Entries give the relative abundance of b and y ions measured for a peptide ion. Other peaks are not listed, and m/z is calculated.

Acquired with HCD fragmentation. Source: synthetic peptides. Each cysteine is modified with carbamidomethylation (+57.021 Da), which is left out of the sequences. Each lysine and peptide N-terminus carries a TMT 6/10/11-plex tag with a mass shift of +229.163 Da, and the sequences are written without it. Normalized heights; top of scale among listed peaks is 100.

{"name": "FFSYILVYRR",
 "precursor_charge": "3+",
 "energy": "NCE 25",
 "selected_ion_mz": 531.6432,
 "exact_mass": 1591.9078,
 "masses": [709.905,774.402,175.119,887.486,593.352,353.722,494.283,706.436,611.339,1000.570,410.264,297.180,608.846,524.307],
 "heights": [100.0,84.0,67.0,56.0,30.0,27.0,27.0,27.0,23.0,23.0,10.0,9.0,9.0,6.0],
 "annotation": ["b9^2","b4","y1","b5","y4","y5^2","y3","y5","b3","b6","y6^2","y4^2","y9^2","b2"]}

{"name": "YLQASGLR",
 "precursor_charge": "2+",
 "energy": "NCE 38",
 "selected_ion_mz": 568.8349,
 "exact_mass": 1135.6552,
 "masses": [175.119,849.467,393.234,634.376,744.436,506.318,705.413,631.352,792.445,962.551,503.294,432.257,345.224,288.203],
 "heights": [100.0,65.0,59.0,53.0,53.0,39.0,36.0,30.0,27.0,24.0,18.0,10.0,8.0,4.0],
 "annotation": ["y1","b6","b1","b3","y7","b2","b4","y6","b5","b7","y5","y4","y3","y2"]}

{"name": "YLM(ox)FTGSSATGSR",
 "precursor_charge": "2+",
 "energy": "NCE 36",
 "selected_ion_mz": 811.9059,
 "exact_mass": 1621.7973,
 "masses": [393.234,506.318,722.343,175.119,970.459,823.390,319.172,653.353,491.257,578.289,420.220,665.321,800.421,901.469,1230.578,958.491,262.151,1117.494],
 "heights": [100.0,51.0,45.0,38.0,22.0,19.0,13.0,11.0,10.0,10.0,6.0,4.0,4.0,4.0,4.0,3.0,2.0,2.0],
 "annotation": ["b1","b2","y8","y1","y10","y9","y3","b3","y5","y6","y4","y7","b4","b5","y12","b6","y2","y11"]}

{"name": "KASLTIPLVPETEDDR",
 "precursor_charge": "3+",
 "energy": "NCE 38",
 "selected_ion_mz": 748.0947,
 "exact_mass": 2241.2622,
 "masses": [480.318,536.860,861.358,1170.564,290.146,429.794,175.119,373.252,959.629,635.263,641.929,585.387,1072.713,960.427,431.183,858.581,405.173,587.428,764.306,1073.511,329.736,745.497,658.465,294.218,534.215,691.463,1282.850,1283.648,1384.695],
 "heights": [100.0,47.0,47.0,30.0,28.0,28.0,20.0,17.0,15.0,11.0,11.0,8.0,8.0,7.0,6.0,6.0,5.0,4.0,4.0,4.0,3.0,3.0,2.0,1.0,1.0,1.0,1.0,1.0,1.0],
 "annotation": ["b5^2","b6^2","y7","y10","y2","b4^2","y1","b3^2","b5","y5","b8^2","b7^2","b6","y8","y7^2","b4","y3","b1","y6","y9","b2^2","b3","b2","b1^2","y4","b9^2","b8","y11","y12"]}

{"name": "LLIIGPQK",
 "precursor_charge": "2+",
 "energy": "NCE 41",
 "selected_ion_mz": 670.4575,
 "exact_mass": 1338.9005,
 "masses": [456.338,343.254,658.409,569.422,601.387,771.493,376.276,682.506,884.577,739.528,997.661,504.334],
 "heights": [100.0,76.0,73.0,62.0,35.0,33.0,30.0,17.0,12.0,10.0,8.0,5.0],
 "annotation": ["b2","b1","y4","b3","y3","y5","y1","b4","y6","b5","y7","y2"]}

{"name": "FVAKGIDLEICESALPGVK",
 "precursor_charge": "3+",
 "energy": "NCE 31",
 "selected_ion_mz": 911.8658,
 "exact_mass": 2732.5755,
 "masses": [629.418,1053.089,996.547,595.371,716.434,961.029,917.513,772.976,742.502,852.992,376.276,900.572,315.213,1189.645,813.540,532.366,651.913,1029.614,537.857,1302.729,1179.661,1431.861,371.755,377.239,452.805,475.344,476.307,1129.645,1130.127,1179.179,481.315,547.344,1074.708],
 "heights": [100.0,48.0,42.0,30.0,28.0,25.0,20.0,19.0,13.0,12.0,10.0,10.0,9.0,9.0,7.0,6.0,6.0,5.0,4.0,4.0,3.0,3.0,2.0,2.0,2.0,2.0,2.0,2.0,2.0,2.0,1.0,1.0,1.0],
 "annotation": ["y4","b15^2","b14^2","b7^2","b9^2","b13^2","b12^2","b10^2","y5","b11^2","y1","y7","y4^2","y9","y6","y3","b8^2","y8","b6^2","y10","b18^2","b9","y5^2","b1","b4^2","y2","b2","y17^2","b17^2","y18^2","b5^2","b3","b6"]}

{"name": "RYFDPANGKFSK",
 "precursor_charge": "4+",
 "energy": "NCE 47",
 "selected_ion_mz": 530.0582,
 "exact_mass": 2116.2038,
 "masses": [406.219,463.308,610.376,193.639,376.276,811.430,348.705,386.271,275.171,569.853,653.898,512.831,454.745,605.371,696.403,484.321,549.335,581.319,1024.656],
 "heights": [100.0,24.0,22.0,20.0,20.0,16.0,11.0,11.0,10.0,10.0,9.0,6.0,5.0,5.0,5.0,3.0,2.0,2.0,1.0],
 "annotation": ["b4^2","y2","y3","b1^2","y1","b4","b3^2","b1","b2^2","y6^2","y8^2","y5^2","b5^2","y7^2","b3","y4^2","b2","b11^3","y5"]}

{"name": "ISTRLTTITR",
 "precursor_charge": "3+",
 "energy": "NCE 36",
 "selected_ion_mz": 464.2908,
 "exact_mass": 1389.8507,
 "masses": [175.119,591.346,490.298,501.811,704.430,344.221,430.286,608.877,343.254,558.353,389.251,524.809,531.334,276.167,451.287,481.293,687.435,430.769,1002.615,400.763,961.579,296.177],
 "heights": [100.0,69.0,50.0,49.0,48.0,40.0,31.0,31.0,28.0,28.0,24.0,23.0,22.0,18.0,9.0,7.0,6.0,5.0,4.0,2.0,2.0,1.0],
 "annotation": ["y1","y5","y4","b7^2","y6","b4^2","b2","b9^2","b1","b8^2","y3","y9^2","b3","y2","b6^2","y8^2","b4","y7^2","b7","b5^2","y8","y5^2"]}

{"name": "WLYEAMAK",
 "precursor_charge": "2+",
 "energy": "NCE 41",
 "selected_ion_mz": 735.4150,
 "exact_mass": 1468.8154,
 "masses": [416.250,529.334,821.440,376.276,447.313,892.477,649.390,692.397,578.353,941.496,778.433,1054.580,1023.517,1094.554],
 "heights": [100.0,59.0,51.0,48.0,39.0,34.0,31.0,30.0,27.0,22.0,21.0,15.0,11.0,5.0],
 "annotation": ["b1","b2","b4","y1","y2","b5","y4","b3","y3","y6","y5","y7","b6","b7"]}

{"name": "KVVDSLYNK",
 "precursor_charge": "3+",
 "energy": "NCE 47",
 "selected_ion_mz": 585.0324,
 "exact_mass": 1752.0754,
 "masses": [450.800,294.218,376.276,490.319,343.752,494.316,653.382,587.428,900.592,393.286,853.498,987.624,550.858,686.497,766.466,785.565,968.525,1067.593,1100.708,1166.662],
 "heights": [100.0,43.0,34.0,31.0,28.0,27.0,18.0,17.0,14.0,13.0,8.0,7.0,5.0,5.0,3.0,3.0,3.0,2.0,2.0,2.0],
 "annotation": ["b4^2","b1^2","y1","y2","b2^2","b5^2","y3","b1","b4","b3^2","y5","b5","b6^2","b2","y4","b3","y6","y7","b6","y8"]}

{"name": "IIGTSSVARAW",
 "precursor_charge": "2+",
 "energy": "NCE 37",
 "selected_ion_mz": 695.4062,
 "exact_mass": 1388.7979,
 "masses": [343.254,1047.558,557.843,934.474,788.472,456.338,701.440,887.540,205.097,958.577,276.134,513.360,614.407,776.405,593.361,877.453,689.373,503.272,432.235],
 "heights": [100.0,85.0,54.0,54.0,40.0,32.0,17.0,17.0,16.0,15.0,14.0,14.0,13.0,12.0,11.0,9.0,8.0,7.0,6.0],
 "annotation": ["b1","y10","b9^2","y9","b6","b2","b5","b7","y1","b8","y2","b3","b4","y7","b10^2","y8","y6","y4","y3"]}

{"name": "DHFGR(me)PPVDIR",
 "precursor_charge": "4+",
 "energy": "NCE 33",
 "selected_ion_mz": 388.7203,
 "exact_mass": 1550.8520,
 "masses": [288.203,345.197,482.256,462.275,175.119,241.632,535.809,403.230,318.510,696.404,348.706,422.226,599.351,286.159,428.735,502.298,632.835,300.179,315.166,343.677,350.861,477.261],
 "heights": [100.0,46.0,26.0,18.0,16.0,14.0,14.0,12.0,9.0,8.0,6.0,5.0,5.0,4.0,3.0,3.0,3.0,2.0,2.0,1.0,1.0,1.0],
 "annotation": ["y2","b1","b2","y8^2","y1","b2^2","y9^2","y3","b6^3","y6","y6^2","b9^3","y5","b5^3","b5^2","y4","b9^2","y5^2","b3^2","b4^2","b7^3","b6^2"]}

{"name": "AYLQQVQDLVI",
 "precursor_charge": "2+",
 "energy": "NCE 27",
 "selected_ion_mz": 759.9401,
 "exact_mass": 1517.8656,
 "masses": [932.540,833.472,1175.626,705.413,577.355,231.170,1288.710,1060.599,464.271,1387.778,301.207,587.340],
 "heights": [100.0,84.5,54.9,53.5,24.0,19.7,19.7,15.5,7.0,5.6,2.8,2.8],
 "annotation": ["b6","b5","b8","b4","b3","y2","b9","b7","b2","b10","b1","y5"]}